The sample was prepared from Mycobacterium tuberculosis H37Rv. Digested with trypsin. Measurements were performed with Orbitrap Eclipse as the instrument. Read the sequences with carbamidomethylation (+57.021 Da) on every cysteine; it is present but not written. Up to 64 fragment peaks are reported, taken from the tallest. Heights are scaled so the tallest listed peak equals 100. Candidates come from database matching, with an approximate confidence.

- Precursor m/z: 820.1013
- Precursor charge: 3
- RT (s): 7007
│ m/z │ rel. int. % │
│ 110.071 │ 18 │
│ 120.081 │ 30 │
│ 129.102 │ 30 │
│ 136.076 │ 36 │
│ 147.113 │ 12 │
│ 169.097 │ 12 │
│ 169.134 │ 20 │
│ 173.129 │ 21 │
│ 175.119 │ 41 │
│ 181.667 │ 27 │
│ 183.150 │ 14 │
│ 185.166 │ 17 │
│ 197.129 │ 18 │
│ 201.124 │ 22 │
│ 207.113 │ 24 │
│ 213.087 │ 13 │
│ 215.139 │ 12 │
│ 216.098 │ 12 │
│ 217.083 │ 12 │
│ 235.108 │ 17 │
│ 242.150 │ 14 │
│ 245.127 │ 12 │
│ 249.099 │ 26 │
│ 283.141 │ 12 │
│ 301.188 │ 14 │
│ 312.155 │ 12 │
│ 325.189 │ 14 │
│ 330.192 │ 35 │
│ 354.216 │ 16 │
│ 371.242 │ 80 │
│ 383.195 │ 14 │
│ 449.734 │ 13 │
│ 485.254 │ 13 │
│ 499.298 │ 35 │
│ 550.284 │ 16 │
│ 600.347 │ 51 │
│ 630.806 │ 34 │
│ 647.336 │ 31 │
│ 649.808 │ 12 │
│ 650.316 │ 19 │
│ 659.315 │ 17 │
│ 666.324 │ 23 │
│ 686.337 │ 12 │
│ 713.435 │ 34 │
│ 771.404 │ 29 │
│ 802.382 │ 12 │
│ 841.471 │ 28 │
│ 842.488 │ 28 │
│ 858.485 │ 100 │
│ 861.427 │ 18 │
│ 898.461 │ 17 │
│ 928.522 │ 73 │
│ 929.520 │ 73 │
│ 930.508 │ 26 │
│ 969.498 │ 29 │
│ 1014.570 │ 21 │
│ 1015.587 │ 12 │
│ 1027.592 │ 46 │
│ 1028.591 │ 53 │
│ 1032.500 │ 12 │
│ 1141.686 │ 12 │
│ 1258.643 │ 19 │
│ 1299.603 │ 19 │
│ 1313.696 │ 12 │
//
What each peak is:
y1: 175.119
y4: 499.298
y7: 858.485
y9: 1014.570
b2: 249.099
b9: 1032.500
b11^2: 630.806
b12^2: 666.324
internal ALG: 242.150
internal INP: 325.189
Imm-H: 110.071
Imm-F: 120.081
Imm-Y: 136.076
Best match: (-17.03)-QHFDTVLAHLDALGVPYVINPR, probable, 90%
PTMs: cyclisation to pyroglutamate on the N-terminus; Formula: C114H172N30O31; Calculated mass: 2457.2805 Da; Mass error: +0.6 ppm; Share of listed intensity explained: 25%; Cleavages seen: 8 of 21; From protein: Histidine--tRNA ligase (hisS, P9WFV5); Observed mass: 2457.282 Da
Probable second peptide in the scan: DGKPVTSAAAAMDTLVSQLTQPVR [z=3] - y3 371.242, y5 600.347, y6 713.435, b10 898.461, y8 928.522, b11 969.498, y9 1027.592